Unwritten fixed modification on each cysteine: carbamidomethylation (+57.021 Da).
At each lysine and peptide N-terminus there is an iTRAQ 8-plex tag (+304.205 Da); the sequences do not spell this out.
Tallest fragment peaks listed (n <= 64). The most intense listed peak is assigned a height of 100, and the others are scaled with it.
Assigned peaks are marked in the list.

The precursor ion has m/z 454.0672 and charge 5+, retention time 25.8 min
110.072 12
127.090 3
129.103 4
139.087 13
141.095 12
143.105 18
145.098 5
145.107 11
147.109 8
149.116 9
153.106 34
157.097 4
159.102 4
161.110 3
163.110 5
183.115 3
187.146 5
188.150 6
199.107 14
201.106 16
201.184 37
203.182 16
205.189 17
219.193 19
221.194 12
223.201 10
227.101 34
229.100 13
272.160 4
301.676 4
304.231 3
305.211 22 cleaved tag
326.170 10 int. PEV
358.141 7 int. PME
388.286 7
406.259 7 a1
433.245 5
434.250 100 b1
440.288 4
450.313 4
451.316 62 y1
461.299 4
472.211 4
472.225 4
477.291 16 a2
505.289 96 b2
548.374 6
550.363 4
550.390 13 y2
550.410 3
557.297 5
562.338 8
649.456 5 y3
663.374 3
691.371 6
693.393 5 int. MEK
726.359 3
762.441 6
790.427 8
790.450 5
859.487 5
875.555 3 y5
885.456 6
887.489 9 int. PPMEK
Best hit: EAPPMEKPEVVK, confident, 99%
Theoretical neutral mass: 2265.3171 Da
Matched intensity: 44%
Cleavages seen: 6 of 11
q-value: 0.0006
Neutral mass: 2265.300 Da
Residues whose order the peaks leave open: P3-K7, P8-E9

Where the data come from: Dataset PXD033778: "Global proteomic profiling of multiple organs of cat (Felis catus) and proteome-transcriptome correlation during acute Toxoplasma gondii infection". The biological material was derived from Felis catus. Proteins were proteolysed with trypsin. Instrument = TripleTOF 5600.